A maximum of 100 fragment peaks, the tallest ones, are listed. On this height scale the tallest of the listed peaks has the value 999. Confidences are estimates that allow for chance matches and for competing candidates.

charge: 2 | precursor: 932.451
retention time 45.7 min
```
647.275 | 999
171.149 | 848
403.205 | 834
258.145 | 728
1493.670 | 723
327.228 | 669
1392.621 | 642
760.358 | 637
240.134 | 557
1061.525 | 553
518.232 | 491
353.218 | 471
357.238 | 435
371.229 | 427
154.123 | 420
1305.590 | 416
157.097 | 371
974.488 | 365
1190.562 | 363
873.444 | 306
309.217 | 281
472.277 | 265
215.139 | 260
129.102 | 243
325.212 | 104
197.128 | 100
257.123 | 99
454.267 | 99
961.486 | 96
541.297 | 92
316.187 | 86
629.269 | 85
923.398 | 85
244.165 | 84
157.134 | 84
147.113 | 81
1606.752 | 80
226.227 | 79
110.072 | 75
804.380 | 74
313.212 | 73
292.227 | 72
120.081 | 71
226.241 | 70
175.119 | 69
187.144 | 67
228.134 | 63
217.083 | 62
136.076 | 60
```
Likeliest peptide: [Carbamyl]-LTLTSDESTLIEDGNGR
Probability correct: 0.90
PTMs: carbamylation on the N-terminus
Formula: C75H126N22O33
Calculated monoisotopic mass: 1862.8858 Da
Explained intensity: 73%
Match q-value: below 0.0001
From protein: Serine incorporator 1 (Serinc1, Q9QZI8)
Location: 344-360
Measured neutral mass: 1862.887 Da
Residues whose order the peaks leave open: G14-G16
Ion assignments:
175.119: y(1) +R
403.205: y(4) +GNG
518.232: y(5) +D
647.275: y(6) +E
760.358: y(7) +I
873.444: y(8) +L
974.488: y(9) +T
1061.525: y(10) +S
1190.562: y(11) +E
1305.590: y(12) +D
1392.621: y(13) +S
1493.670: y(14) +T
1606.752: y(15) +L
157.097: b(1) +[Carbamyl]-L
258.145: b(2) +T
371.229: b(3) +L
472.277: b(4) +T
629.269: y(6)-H2O
240.134: b(2)-H2O
353.218: b(3)-H2O
454.267: b(4)-H2O
541.297: b(5)-H2O
129.102: a(1)
187.144: internal TL-CO
197.128: internal TL-H2O
215.139: internal TL
217.083: internal ES
316.187: internal TLT

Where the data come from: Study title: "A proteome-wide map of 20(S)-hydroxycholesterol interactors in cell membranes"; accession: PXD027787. The sample analysed here came from Mus musculus. A biotinylated, photoreactive chemoproteomics probe mimicking the osteogenic oxysterol 20(S)-hydroxycholesterol was used to map its protein interactors in membranes of living mouse fibroblasts. Probe pulldowns with competition by 20(S)-hydroxycholesterol and related sterols were quantified by TMT multiplexing or label-free analysis. Recorded for this sample: strain: NIH3T3; material: cell lysate; extract: biotinylated 20(S)-hydroxycholesterol probe pulldown. Protease used: trypsin. Fragmentation: HCD.